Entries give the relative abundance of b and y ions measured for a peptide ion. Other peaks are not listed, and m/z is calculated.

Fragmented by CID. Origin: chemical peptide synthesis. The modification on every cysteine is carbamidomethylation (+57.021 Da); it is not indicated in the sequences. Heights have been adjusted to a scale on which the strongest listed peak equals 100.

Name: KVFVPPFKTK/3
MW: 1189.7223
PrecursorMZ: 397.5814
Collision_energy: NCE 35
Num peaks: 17
147.113 2 y1
228.171 2 b2
248.160 3 y2
286.184 7 b5++
310.692 5 y5++
359.218 100 y6++
375.239 4 b3
376.255 11 y3
408.753 4 y7++
474.307 64 b4
482.287 25 y8++
523.324 31 y4
531.821 51 y9++
571.360 8 b5
620.377 57 y5
717.429 28 y6
816.498 3 y7

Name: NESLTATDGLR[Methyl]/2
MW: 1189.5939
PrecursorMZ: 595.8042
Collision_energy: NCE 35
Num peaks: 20
189.135 5 y1
244.093 28 b2
302.219 6 y2
331.125 12 b3
359.240 11 y3
430.745 4 y8++
444.209 10 b4
474.267 19 y4
538.783 5 y10++
545.257 22 b5
575.315 42 y5
616.294 10 b6
646.352 47 y6
717.341 6 b7
747.400 100 y7
832.368 8 b8
860.484 30 y8
889.390 2 b9
947.516 71 y9
1002.474 7 b10

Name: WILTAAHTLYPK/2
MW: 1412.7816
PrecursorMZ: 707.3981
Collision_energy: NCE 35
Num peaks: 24
244.166 26 y2
300.171 33 b2
407.229 26 y3
413.255 8 b3
450.751 4 y8++
501.274 9 y9++
514.302 5 b4
520.313 6 y4
557.816 100 y10++
585.340 7 b5
614.358 14 y11++
621.361 19 y5
634.345 2 b11++
656.377 6 b6
758.420 39 y6
793.436 11 b7
829.457 51 y7
894.483 5 b8
900.494 44 y8
1001.541 73 y9
1007.567 24 b9
1114.625 92 y10
1170.631 71 b10
1227.710 2 y11

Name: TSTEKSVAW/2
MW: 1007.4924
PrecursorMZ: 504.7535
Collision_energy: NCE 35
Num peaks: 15
189.087 19 b2
205.097 49 y1
276.134 28 y2
375.203 2 y3
402.709 40 b8++
410.714 19 y7++
419.177 5 b4
462.235 5 y4
547.272 2 b5
590.330 9 y5
634.304 2 b6
719.372 12 y6
733.373 28 b7
804.410 100 b8
820.420 49 y7

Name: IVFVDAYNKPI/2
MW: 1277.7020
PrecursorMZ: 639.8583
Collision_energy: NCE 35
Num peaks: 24
213.160 12 b2
229.155 47 y2
317.682 5 y5++
353.200 2 y6++
357.250 24 y3
360.228 24 b3
410.714 1 y7++
459.297 18 b4
460.248 4 y8++
471.293 23 y4
525.785 10 b9++
533.782 43 y9++
574.324 38 b5
583.316 8 y10++
634.356 2 y5
645.361 3 b6
705.393 23 y6
808.424 25 b7
820.420 68 y7
919.488 31 y8
922.467 25 b8
1050.562 100 b9
1066.557 74 y9
1165.625 1 y10

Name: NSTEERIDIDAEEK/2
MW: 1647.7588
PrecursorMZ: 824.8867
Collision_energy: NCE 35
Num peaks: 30
276.155 21 y2
405.198 5 y3
432.173 4 b4
476.235 78 y4
529.759 2 b9++
544.783 4 y9++
561.215 4 b5
587.273 4 b10++
591.262 21 y5
609.304 11 y10++
622.791 3 b11++
673.825 4 y11++
687.313 3 b12++
704.346 54 y6
717.316 14 b6
724.349 12 y12++
751.834 4 b13++
767.865 18 y13++
819.373 6 y7
830.400 4 b7
932.457 5 y8
945.427 77 b8
1058.511 30 b9
1088.558 9 y9
1173.538 100 b10
1217.601 7 y10
1244.575 15 b11
1346.643 3 y11
1373.618 57 b12
1502.661 22 b13

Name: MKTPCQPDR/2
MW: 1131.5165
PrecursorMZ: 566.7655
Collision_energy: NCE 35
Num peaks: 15
175.119 7 y1
258.132 5 y4++
260.143 34 b2
361.190 29 b3
387.199 10 y3
437.198 10 y7++
458.243 5 b4
479.710 5 b8++
501.245 12 y8++
515.257 5 y4
675.288 5 y5
746.332 5 b6
772.341 100 y6
873.388 71 y7
958.412 15 b8

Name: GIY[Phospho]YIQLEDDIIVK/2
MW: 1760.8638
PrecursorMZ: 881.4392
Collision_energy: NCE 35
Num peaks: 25
359.265 12 y3
414.142 4 b3
472.349 6 y4
577.206 33 b4
587.376 10 y5
593.340 3 y10++
674.872 1 y11++
690.290 47 b5
702.403 47 y6
796.386 72 y12++
818.348 56 b6
831.446 100 y7
852.928 35 y13++
931.432 62 b7
944.530 97 y8
1060.475 35 b8
1072.589 74 y9
1175.502 7 b9
1185.672 48 y10
1290.529 8 b10
1348.736 3 y11
1403.613 25 b11
1516.697 21 b12
1591.766 3 y12
1615.766 27 b13

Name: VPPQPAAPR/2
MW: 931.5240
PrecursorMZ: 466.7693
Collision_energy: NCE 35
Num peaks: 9
197.128 15 b2
272.172 2 y2
368.709 39 y7++
417.235 100 y8++
422.240 9 b4
511.299 21 y5
639.357 2 y6
661.367 2 b7
736.410 79 y7

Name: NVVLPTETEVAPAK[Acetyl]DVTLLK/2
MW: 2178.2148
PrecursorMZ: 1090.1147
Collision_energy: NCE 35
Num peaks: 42
313.187 2 b3
373.281 2 y3
426.271 8 b4
474.329 5 y4
549.332 1 y10++
573.397 3 y5
598.866 1 y11++
624.372 1 b6
663.387 1 y12++
688.424 5 y6
713.911 1 y13++
746.406 2 b14++
753.414 6 b7
778.432 2 y14++
803.920 2 b15++
828.956 2 y15++
853.454 3 b16++
854.462 5 b8
858.529 7 y7
877.483 40 y16++
903.978 8 b17++
929.567 3 y8
934.025 37 y17++
960.520 2 b18++
983.504 17 b9
1017.062 6 b19++
1026.619 100 y9
1033.093 4 y19++
1097.656 26 y10
1153.610 31 b11
1196.725 21 y11
1250.663 2 b12
1321.700 3 b13
1325.767 11 y12
1426.815 18 y13
1491.805 5 b14
1555.858 4 y14
1656.905 2 y15
1705.901 3 b16
1753.958 44 y16
1806.948 1 b17
1867.042 3 y17

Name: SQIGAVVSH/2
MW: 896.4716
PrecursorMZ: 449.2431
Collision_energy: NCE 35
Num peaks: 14
156.077 2 y1
216.098 71 b2
243.109 4 y2
329.182 34 b3
342.177 12 y3
386.203 4 b4
405.727 3 y8++
441.246 16 y4
457.241 2 b5
512.283 6 y5
556.309 5 b6
569.304 84 y6
655.377 3 b7
682.388 100 y7

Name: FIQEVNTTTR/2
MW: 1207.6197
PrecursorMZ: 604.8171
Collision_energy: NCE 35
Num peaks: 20
175.119 9 y1
261.160 30 b2
276.167 15 y2
346.190 4 y6++
377.214 20 y3
389.218 30 b3
474.741 74 y8++
478.262 26 y4
518.261 35 b4
531.283 24 y9++
592.305 100 y5
617.329 28 b5
691.373 48 y6
731.372 9 b6
820.416 76 y7
832.420 9 b7
933.468 9 b8
948.474 85 y8
1034.515 11 b9
1061.559 9 y9